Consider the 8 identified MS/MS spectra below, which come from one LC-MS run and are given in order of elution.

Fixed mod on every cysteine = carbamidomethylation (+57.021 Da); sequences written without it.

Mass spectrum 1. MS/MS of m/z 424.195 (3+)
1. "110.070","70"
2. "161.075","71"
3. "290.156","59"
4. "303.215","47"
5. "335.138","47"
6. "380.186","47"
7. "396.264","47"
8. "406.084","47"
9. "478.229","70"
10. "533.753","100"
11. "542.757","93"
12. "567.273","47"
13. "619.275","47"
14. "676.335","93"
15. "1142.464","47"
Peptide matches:
1. DAEAHAEEDRK [0.90]
Fragment matches:
H immonium: 110.070
y2: 303.215
y8 2+: 478.229
y9-H2O 2+: 533.753
y9 2+: 542.757
y5: 676.335

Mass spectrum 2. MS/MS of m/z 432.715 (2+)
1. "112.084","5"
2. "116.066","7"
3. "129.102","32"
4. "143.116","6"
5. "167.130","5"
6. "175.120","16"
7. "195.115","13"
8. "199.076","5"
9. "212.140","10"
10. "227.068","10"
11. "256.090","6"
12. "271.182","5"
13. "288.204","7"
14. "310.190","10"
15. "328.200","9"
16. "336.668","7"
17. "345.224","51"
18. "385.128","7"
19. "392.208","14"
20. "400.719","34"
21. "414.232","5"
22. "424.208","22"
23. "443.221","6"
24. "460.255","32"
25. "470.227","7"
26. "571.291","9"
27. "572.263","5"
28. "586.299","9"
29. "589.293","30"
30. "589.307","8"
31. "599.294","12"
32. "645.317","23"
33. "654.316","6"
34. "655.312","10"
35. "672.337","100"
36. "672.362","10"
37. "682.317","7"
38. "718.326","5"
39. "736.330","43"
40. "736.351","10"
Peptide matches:
1. KM(ox)EDGLR [0.99]
Fragment matches:
y1: 175.120
b2-CH4SO: 212.140
y2: 288.204
y3-NH3: 328.200
y3: 345.224
precursor-CH4SO 2+: 400.719
precursor-NH3 2+: 424.208
y4-NH3: 443.221
y4: 460.255
y5-H2O: 571.291
y5-NH3: 572.263
y5: 589.293
y6-H2O: 718.326
y6: 736.330

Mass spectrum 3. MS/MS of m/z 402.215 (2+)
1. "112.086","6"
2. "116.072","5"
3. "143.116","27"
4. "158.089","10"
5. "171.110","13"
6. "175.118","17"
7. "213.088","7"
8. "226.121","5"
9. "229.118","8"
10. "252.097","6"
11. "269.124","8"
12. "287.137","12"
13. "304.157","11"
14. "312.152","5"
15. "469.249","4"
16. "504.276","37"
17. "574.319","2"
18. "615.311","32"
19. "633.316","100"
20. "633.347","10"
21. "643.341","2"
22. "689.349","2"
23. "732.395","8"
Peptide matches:
1. AVETVER [0.99]
Fragment matches:
R-NH3 immonium: 112.086
a2: 143.116
y1-NH3: 158.089
b2: 171.110
y1: 175.118
int. VE: 229.118
y2-NH3: 287.137
y2: 304.157
y4: 504.276
y5-H2O: 615.311
y5: 633.316
y6: 732.395

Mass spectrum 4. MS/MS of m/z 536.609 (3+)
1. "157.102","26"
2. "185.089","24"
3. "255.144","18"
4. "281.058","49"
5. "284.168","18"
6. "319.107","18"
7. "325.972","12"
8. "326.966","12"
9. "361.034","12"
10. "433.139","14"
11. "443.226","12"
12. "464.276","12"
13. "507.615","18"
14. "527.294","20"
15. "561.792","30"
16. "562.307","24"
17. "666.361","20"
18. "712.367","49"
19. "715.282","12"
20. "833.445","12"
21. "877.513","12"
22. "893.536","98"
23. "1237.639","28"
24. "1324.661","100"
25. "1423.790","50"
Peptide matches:
1. SPVSDGGDPLRPASPR [0.90]
Fragment matches:
b2: 185.089
y2-NH3: 255.144
y5: 527.294
y6-NH3: 666.361
y14 2+: 712.367
b8: 715.282
y8: 893.536
y12: 1237.639
y13: 1324.661

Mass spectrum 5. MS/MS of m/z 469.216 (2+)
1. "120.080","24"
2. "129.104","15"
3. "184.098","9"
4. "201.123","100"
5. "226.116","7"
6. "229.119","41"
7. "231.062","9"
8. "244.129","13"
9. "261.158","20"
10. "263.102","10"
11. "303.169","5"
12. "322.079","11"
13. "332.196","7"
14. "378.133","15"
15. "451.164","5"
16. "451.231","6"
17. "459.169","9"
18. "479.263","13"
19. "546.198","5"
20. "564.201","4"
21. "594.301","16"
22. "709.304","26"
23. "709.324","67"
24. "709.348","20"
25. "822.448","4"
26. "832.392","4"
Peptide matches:
1. DLDDFANK [0.99]
Fragment matches:
F immonium: 120.080
y1-H2O: 129.104
a2: 201.123
b2: 229.119
int. DD: 231.062
y2-NH3: 244.129
y2: 261.158
int. DF: 263.102
y3: 332.196
int. DDF: 378.133
b4: 459.169
y4: 479.263
y5: 594.301
y6: 709.324

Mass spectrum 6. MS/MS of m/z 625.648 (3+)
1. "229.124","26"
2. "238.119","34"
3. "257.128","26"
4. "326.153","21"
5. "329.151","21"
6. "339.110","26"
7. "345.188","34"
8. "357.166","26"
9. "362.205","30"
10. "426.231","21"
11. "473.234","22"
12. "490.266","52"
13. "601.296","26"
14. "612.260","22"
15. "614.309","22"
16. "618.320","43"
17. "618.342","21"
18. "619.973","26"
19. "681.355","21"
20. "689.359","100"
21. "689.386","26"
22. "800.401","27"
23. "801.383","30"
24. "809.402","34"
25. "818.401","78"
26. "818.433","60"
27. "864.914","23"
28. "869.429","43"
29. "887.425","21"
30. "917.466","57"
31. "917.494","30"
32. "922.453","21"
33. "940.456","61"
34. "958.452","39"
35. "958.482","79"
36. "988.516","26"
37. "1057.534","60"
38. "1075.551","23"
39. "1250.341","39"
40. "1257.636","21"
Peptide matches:
1. IGSPASWTSAVEAQQQSK [0.99]
Fragment matches:
int. QQ: 257.128
y6 2+: 345.188
y3: 362.205
b5: 426.231
y4-NH3: 473.234
y4: 490.266
y5-NH3: 601.296
y5: 618.320
precursor-NH3 3+: 619.973
y6: 689.359
b8: 800.401
y7-NH3: 801.383
y15 2+: 809.402
y7: 818.401
b9-H2O: 869.429
b9: 887.425
y8: 917.466
b10-H2O: 940.456
b10: 958.452
y9: 988.516
b11: 1057.534
y10: 1075.551
b13: 1257.636

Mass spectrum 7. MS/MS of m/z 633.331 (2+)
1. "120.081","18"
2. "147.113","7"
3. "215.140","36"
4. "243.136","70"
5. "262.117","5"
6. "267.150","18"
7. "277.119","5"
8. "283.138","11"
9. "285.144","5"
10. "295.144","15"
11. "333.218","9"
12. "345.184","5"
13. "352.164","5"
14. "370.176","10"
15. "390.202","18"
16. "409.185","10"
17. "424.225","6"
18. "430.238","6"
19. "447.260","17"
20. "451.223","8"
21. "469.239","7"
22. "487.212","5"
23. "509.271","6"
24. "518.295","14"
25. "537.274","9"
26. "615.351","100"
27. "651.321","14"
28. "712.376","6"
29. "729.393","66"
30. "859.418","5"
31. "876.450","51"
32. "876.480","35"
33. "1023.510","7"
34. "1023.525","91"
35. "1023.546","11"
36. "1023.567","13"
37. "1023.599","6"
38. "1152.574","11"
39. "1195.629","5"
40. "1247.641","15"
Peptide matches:
1. LEFFNPANSVK [0.99]
Fragment matches:
F immonium: 120.081
y1: 147.113
a2: 215.140
b2: 243.136
int. FF-CO: 267.150
int. EF: 277.119
int. FF: 295.144
y3: 333.218
int. PANS: 370.176
b3: 390.202
y4-NH3: 430.238
y4: 447.260
y5: 518.295
b4: 537.274
y6: 615.351
b5: 651.321
y7-NH3: 712.376
y7: 729.393
y8: 876.450
y9: 1023.525
y10: 1152.574

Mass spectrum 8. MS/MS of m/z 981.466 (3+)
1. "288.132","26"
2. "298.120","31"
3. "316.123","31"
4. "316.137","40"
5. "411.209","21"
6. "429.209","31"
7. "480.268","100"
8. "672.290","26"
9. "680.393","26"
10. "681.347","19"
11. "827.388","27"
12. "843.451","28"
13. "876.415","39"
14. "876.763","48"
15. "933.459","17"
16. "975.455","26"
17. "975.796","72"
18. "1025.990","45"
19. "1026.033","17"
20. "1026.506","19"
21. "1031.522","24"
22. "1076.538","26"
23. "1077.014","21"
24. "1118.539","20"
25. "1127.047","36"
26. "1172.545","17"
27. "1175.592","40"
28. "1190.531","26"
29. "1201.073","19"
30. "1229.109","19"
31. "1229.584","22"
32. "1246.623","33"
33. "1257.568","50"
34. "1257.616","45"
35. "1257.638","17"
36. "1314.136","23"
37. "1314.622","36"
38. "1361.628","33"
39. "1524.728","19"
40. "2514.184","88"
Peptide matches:
1. EWLGGM(ox)TTGQIVEYDAGSSTYSLPAHR [0.99]
Fragment matches:
a2: 288.132
b2-H2O: 298.120
b3-H2O: 411.209
b3: 429.209
y4: 480.268
b6-H2O: 672.290
y6: 680.393
y15 2+: 827.388
y7: 843.451
y17 2+: 933.459
precursor-H2O 3+: 975.455
precursor-NH3 3+: 975.796
y19 2+: 1025.990
y9: 1031.522
y20 2+: 1076.538
y10: 1118.539
y21 2+: 1127.047
b11-H2O: 1172.545
y11: 1175.592
b11: 1190.531
y12-NH3: 1229.584
y12: 1246.623
y24 2+: 1257.568
y25 2+: 1314.136
y13: 1361.628
y14: 1524.728
y24: 2514.184

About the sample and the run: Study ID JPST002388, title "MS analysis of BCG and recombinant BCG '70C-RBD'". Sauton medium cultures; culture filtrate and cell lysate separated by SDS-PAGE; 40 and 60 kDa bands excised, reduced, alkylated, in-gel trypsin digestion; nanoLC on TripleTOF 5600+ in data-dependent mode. Recorded for this sample: organism: Mycobacterium bovis BCG; medium: Sauton medium; extract: SDS-PAGE gel band, in-gel trypsin digest. The digest was prepared with trypsin. The measurements were made on TripleTOF 5600.